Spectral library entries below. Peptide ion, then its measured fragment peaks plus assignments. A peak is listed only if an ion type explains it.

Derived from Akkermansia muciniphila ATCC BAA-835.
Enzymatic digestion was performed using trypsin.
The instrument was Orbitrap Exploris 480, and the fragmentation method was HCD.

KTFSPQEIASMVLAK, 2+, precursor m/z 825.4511
101.071 7 immonium Q
101.107 8 a_1+
104.053 17 immonium M
120.081 21 immonium F
129.102 94 y_1-H2O+
130.086 12 y_1-NH3+
147.113 26 y_1+
200.139 8 y_2-H2O+
212.139 9 b_2-H2O+
218.150 40 y_2+
226.119 11 internal-PQ
230.150 11 b_2+
249.124 7 internal-TF
331.234 33 y_3+
377.220 9 b_3+
430.304 12 y_4+
446.239 24 b_4-H2O+
464.251 25 b_4+
468.244 10 internal-PQEI
536.279 14 b_10-H2O++
545.282 14 b_10++
593.828 35 y_11++
601.797 15 b_11-H2O++
637.348 8 y_12++
648.377 15 y_6+
660.329 10 b_12++
719.412 23 y_7+
816.446 29 parent-H2O++
818.409 10 b_7+
832.499 17 y_8+
931.489 13 b_8+
961.529 14 y_9+
1002.529 12 b_9+
1071.545 15 b_10-H2O+
1072.534 8 b_10-NH3+
1089.571 27 b_10+
1186.651 100 y_11+
1202.595 8 b_11-H2O+
1220.598 31 b_11+
1273.678 37 y_12+
1301.671 7 b_12-H2O+
1319.665 43 b_12+
1420.750 30 y_13+
1432.745 19 b_13+
1503.781 12 b_14+
1521.788 23 y_14+
Match confidence: 0.99